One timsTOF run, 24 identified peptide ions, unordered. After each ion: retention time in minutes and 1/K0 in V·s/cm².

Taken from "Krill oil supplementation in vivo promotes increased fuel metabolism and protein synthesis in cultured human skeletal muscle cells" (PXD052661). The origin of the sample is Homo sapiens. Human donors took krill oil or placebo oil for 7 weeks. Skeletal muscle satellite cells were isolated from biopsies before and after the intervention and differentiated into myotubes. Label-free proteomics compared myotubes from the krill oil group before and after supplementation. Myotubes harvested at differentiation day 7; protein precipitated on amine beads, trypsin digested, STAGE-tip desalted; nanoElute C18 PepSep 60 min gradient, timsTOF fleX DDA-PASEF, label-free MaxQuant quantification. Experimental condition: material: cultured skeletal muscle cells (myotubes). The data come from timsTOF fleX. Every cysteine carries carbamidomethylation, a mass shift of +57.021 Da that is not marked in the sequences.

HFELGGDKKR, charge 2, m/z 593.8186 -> 1/K0 0.868, RT 2.6 min
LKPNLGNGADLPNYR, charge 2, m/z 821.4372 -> 1/K0 0.964, RT 21.3 min
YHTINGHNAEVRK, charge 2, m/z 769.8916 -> 1/K0 0.934, RT 2.5 min
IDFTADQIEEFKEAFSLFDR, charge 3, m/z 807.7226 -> 1/K0 0.918, RT 58.1 min
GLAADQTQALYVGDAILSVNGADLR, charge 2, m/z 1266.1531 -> 1/K0 1.197, RT 50.4 min
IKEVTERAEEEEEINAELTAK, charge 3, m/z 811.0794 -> 1/K0 0.883, RT 21.1 min
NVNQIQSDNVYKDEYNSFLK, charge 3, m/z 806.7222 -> 1/K0 0.879, RT 28.8 min
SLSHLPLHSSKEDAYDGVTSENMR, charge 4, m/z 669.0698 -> 1/K0 0.885, RT 19.0 min
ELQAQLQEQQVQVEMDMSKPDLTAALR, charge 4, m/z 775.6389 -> 1/K0 0.904, RT 41.5 min
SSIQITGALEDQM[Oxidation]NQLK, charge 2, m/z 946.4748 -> 1/K0 1.094, RT 29.0 min
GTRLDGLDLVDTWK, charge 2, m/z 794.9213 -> 1/K0 0.981, RT 36.0 min
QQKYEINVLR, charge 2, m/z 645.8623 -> 1/K0 0.885, RT 18.2 min
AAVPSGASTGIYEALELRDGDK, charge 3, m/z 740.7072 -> 1/K0 0.899, RT 32.5 min
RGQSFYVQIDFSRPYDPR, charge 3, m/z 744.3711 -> 1/K0 0.867, RT 31.0 min
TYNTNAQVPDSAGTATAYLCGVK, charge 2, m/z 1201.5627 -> 1/K0 1.150, RT 30.3 min
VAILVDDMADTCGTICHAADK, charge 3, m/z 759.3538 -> 1/K0 0.886, RT 31.5 min
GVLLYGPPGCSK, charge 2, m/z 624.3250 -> 1/K0 0.858, RT 24.1 min
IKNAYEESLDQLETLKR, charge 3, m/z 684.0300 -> 1/K0 0.860, RT 27.7 min
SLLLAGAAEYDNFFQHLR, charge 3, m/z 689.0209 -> 1/K0 0.866, RT 49.6 min
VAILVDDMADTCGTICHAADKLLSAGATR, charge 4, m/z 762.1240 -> 1/K0 0.887, RT 48.1 min
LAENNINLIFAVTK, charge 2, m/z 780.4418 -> 1/K0 0.957, RT 42.9 min
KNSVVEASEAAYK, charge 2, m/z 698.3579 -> 1/K0 0.879, RT 11.1 min
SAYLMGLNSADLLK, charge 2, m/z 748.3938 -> 1/K0 0.949, RT 41.3 min
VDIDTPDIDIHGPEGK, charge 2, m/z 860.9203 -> 1/K0 0.980, RT 28.0 min